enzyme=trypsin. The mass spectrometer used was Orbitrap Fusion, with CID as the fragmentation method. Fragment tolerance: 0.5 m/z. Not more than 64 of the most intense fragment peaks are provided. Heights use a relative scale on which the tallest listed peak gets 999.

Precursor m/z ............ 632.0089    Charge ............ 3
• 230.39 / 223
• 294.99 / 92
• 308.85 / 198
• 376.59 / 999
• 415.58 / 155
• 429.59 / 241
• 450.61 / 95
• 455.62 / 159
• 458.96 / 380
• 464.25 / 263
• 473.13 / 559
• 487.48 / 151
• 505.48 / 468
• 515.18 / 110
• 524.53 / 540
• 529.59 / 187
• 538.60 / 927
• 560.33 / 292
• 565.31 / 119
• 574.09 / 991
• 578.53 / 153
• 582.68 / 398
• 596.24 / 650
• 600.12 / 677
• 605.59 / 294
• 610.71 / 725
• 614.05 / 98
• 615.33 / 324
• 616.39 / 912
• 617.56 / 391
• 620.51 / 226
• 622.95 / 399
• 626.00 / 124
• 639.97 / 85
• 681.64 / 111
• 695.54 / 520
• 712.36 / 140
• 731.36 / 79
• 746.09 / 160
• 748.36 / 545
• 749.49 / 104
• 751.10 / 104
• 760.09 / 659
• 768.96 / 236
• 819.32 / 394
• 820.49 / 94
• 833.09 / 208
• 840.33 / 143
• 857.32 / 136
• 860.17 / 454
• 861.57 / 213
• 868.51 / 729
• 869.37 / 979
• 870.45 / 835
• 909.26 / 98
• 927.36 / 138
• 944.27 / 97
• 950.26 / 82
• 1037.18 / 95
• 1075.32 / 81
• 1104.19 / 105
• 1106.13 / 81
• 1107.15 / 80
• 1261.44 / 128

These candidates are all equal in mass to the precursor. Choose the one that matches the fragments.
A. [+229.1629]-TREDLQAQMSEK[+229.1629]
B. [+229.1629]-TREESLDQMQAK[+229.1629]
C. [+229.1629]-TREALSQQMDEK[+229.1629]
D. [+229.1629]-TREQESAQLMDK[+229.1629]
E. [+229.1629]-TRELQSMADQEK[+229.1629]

The answer is [+229.1629]-TRELQSMADQEK[+229.1629], option E. The b and y ion matches total 10 for A, 7 for B, 10 for C, 6 for D and 20 for E.

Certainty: confident
Matched peaks: y(1) 376.59, b(8)^2 574.09, b(7)^2 538.60, b(3) 616.39, b(11)^2 760.09, b(6)^2 473.13, y(4) 748.36, b(10)^2 695.54, y(2) 505.48, y(5) 819.32, b(3) isotope 617.56, b(5)^2 429.59, b(3)^2 308.85, b(2) 487.48, b(4)-NH3 712.36, p-H2O^3 626.00, y(4) isotope 749.49, b(11)-H2O^2 751.10, y(5) isotope 820.49, y(9)^2 639.97, y(4)-NH3 731.36